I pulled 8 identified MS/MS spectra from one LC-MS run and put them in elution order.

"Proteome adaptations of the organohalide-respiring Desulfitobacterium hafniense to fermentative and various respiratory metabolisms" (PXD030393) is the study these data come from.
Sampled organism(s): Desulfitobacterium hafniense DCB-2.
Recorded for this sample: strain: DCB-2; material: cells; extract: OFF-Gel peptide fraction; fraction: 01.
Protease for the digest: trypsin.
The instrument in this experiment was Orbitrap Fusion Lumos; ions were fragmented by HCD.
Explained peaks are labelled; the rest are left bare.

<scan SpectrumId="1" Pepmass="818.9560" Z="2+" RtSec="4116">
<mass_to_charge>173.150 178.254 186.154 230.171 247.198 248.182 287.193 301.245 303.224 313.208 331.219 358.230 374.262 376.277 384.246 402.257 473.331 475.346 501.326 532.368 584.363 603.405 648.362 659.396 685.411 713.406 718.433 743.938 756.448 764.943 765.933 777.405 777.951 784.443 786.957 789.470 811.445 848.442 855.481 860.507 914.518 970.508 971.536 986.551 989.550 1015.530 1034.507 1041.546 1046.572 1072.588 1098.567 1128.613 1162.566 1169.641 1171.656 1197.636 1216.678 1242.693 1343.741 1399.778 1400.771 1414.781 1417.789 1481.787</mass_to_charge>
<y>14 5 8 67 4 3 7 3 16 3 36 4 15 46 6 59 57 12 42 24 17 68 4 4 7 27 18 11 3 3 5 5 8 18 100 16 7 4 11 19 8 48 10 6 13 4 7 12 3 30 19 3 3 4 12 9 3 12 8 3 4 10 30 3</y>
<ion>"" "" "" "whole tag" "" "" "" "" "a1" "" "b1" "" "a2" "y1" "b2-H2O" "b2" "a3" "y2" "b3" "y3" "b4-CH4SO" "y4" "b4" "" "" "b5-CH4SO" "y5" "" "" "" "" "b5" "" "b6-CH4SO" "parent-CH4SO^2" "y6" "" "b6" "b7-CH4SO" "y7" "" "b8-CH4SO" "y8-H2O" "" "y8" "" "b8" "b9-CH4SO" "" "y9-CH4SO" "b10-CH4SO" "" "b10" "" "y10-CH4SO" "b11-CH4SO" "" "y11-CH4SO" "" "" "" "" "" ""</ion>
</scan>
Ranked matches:
  [TMT6plex]-TAVM[Oxidation]EAADAGVK[TMT6plex]	0.99
Calculated mass: 1635.8908 Da; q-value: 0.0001; Taxon: Desulfitobacterium hafniense; Neutral mass: 1635.897 Da; Residues the ladder does not order: none

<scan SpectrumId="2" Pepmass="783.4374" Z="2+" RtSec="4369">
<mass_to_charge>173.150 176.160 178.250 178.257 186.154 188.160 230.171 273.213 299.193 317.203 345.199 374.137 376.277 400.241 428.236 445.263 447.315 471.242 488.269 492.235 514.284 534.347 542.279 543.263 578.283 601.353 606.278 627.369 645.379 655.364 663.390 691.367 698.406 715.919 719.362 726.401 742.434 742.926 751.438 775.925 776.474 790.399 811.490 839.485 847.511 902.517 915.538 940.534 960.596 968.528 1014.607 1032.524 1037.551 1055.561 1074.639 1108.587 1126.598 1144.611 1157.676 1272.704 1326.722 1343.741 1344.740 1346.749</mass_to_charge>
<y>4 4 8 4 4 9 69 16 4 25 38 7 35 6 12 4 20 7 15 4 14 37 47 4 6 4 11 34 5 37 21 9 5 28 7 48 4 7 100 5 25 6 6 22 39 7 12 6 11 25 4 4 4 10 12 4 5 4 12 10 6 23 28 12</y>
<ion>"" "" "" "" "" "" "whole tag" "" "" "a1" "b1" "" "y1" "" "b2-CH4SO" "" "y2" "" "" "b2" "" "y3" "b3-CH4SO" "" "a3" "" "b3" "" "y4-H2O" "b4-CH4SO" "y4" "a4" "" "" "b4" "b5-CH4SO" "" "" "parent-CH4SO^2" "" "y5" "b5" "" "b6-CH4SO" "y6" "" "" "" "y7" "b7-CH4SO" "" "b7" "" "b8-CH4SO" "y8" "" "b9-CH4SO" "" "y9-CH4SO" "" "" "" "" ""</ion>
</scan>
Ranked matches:
  [TMT6plex]-DM[Oxidation]NIALESAK[TMT6plex]	0.99
Calculated mass: 1564.8536 Da; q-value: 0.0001; Taxon: Desulfitobacterium hafniense; Neutral mass: 1564.860 Da; Residues the ladder does not order: none

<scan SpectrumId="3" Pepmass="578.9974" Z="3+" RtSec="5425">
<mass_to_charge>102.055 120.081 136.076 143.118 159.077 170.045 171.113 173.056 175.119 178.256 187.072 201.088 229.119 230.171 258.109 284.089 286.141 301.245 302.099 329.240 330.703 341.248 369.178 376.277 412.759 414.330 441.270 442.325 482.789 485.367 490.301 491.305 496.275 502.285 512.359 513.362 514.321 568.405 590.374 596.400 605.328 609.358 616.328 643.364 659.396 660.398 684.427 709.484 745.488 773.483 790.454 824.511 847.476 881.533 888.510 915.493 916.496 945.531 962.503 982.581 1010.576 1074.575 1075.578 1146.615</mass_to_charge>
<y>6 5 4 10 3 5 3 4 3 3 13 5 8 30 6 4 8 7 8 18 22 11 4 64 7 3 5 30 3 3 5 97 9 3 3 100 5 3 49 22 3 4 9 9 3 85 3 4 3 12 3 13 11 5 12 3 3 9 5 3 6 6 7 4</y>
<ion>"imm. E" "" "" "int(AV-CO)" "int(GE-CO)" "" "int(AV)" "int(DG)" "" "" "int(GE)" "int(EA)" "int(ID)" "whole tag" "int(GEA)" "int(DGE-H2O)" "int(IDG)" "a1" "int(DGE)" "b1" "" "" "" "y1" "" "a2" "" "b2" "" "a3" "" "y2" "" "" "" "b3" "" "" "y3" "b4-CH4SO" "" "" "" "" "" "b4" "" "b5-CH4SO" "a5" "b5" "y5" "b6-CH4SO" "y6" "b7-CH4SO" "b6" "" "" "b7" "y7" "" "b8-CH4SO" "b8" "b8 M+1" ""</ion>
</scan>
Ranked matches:
  [TMT6plex]-VLAM[Oxidation]IDGEAVDK[TMT6plex]	0.99
Calculated mass: 1733.9639 Da; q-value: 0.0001; Taxon: Desulfitobacterium hafniense; Neutral mass: 1733.970 Da; Residues the ladder does not order: none

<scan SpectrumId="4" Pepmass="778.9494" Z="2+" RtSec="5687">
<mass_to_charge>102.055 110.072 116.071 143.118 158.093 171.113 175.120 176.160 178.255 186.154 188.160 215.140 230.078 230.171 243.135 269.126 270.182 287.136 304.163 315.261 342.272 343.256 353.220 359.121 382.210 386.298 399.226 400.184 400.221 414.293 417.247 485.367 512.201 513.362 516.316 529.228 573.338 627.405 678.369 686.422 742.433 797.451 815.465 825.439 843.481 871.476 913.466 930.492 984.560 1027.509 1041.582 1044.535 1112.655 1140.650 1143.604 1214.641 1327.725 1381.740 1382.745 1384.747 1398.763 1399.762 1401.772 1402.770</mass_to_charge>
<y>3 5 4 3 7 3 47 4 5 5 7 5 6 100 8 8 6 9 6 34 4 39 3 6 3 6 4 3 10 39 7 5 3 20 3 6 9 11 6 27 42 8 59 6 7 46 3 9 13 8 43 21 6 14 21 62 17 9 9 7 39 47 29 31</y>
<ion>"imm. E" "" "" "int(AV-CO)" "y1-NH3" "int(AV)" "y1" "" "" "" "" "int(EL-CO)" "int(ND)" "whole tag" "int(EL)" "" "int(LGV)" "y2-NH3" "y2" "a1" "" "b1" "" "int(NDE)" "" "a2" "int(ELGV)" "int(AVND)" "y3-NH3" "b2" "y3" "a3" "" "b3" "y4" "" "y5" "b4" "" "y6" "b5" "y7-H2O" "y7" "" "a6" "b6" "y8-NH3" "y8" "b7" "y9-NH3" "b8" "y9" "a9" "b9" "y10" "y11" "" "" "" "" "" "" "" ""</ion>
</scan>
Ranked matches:
  [TMT6plex]-IAVNDELGVLER	0.99
Calculated mass: 1555.8773 Da; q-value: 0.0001; Taxon: Desulfitobacterium hafniense; Neutral mass: 1555.884 Da; Residues the ladder does not order: none

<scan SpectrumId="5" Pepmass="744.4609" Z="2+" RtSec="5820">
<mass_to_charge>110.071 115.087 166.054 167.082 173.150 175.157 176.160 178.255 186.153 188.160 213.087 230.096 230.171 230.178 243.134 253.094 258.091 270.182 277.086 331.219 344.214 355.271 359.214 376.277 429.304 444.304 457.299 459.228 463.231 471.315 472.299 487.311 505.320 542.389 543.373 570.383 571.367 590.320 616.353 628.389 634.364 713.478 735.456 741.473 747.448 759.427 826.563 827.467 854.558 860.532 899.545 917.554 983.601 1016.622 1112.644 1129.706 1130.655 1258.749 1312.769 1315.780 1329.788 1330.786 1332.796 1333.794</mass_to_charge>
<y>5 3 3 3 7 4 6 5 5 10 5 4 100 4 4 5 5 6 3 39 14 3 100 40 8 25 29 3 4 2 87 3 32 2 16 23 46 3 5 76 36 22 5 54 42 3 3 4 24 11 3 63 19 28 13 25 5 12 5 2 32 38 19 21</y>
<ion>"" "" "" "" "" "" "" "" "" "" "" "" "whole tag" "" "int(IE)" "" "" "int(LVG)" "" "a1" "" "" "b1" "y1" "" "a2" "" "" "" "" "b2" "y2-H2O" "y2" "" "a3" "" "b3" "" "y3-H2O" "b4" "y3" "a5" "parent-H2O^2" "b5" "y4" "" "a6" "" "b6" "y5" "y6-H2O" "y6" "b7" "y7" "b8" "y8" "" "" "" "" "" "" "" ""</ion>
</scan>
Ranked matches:
  [TMT6plex]-ELVGIIEEK[TMT6plex]	0.99
Calculated mass: 1486.9012 Da; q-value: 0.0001; Taxon: Desulfitobacterium hafniense; Neutral mass: 1486.907 Da; Residues the ladder does not order: none

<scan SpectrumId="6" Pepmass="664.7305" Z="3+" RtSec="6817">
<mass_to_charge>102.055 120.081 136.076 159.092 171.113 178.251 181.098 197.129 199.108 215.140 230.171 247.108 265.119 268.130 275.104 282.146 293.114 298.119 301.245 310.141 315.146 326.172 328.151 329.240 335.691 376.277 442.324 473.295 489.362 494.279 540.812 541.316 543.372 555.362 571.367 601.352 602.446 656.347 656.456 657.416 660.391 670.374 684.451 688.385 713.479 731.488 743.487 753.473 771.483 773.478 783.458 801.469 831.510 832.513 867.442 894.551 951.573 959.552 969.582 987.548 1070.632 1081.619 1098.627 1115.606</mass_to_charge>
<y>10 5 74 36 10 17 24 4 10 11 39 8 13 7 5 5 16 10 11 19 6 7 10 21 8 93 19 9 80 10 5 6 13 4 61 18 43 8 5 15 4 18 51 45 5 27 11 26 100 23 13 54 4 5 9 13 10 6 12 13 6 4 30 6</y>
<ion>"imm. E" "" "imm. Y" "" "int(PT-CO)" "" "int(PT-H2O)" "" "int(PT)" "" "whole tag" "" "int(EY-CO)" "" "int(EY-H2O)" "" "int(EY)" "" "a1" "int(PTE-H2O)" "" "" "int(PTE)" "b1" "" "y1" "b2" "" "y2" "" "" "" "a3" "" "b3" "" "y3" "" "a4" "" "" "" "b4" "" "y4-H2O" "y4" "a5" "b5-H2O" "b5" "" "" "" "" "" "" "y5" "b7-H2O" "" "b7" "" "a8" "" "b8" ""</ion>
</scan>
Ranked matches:
  [TMT6plex]-VLELSPTEYELLK[TMT6plex]	0.99
Calculated mass: 1991.1596 Da; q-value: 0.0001; Taxon: Desulfitobacterium hafniense; Neutral mass: 1991.170 Da; Residues the ladder does not order: P6-T7

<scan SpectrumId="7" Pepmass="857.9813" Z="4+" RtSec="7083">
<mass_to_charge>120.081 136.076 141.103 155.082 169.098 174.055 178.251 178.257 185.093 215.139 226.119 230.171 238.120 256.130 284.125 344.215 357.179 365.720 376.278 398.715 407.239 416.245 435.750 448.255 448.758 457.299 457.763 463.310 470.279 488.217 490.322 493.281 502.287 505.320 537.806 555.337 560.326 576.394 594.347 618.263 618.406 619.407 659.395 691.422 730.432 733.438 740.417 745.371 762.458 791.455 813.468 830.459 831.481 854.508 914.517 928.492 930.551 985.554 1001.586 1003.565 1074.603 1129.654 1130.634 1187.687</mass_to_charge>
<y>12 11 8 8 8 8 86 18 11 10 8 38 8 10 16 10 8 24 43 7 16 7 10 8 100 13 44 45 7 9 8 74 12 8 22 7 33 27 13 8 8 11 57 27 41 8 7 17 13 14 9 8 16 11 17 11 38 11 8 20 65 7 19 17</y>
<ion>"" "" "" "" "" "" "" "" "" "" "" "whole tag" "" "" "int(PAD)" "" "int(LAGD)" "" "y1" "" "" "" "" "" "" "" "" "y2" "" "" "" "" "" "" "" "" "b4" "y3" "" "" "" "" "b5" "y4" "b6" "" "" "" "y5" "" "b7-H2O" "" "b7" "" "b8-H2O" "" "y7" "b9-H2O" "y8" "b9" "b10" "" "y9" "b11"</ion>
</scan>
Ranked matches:
  [TMT6plex]-TTGAVATTAAIGGGIGLTTLAGDVEAAPADISK[TMT6plex]	0.90
Calculated mass: 3427.8816 Da; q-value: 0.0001; Taxon: Desulfitobacterium hafniense; Neutral mass: 3427.896 Da; Residues the ladder does not order: T1-A4, T8-A9, G12-V24, A27-P28

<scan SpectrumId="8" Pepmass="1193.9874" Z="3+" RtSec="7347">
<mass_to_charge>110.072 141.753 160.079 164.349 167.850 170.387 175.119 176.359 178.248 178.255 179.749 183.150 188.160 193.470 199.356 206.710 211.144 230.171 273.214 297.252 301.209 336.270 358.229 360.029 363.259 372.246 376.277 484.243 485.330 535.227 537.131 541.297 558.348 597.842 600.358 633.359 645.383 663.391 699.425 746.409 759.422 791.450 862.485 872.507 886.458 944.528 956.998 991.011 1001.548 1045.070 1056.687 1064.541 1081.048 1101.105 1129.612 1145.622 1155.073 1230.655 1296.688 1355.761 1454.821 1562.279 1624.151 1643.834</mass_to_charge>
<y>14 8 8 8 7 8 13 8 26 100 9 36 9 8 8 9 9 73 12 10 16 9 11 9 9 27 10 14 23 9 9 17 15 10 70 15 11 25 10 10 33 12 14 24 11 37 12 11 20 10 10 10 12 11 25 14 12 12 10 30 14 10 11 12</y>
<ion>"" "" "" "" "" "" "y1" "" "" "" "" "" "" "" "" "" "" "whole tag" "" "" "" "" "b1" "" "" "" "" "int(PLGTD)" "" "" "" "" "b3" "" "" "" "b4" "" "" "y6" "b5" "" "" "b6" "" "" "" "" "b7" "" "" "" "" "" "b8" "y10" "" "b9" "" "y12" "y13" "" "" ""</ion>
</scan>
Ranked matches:
  [TMT6plex]-QSLSNLEQTPITTPLGTDVPLSQIAEVTIER	0.90
Calculated mass: 3578.9246 Da; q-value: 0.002; Taxon: Desulfitobacterium hafniense; Neutral mass: 3578.940 Da; Residues the ladder does not order: S2-L3, P10-D18, P20-L21, S22-A25, E26-E30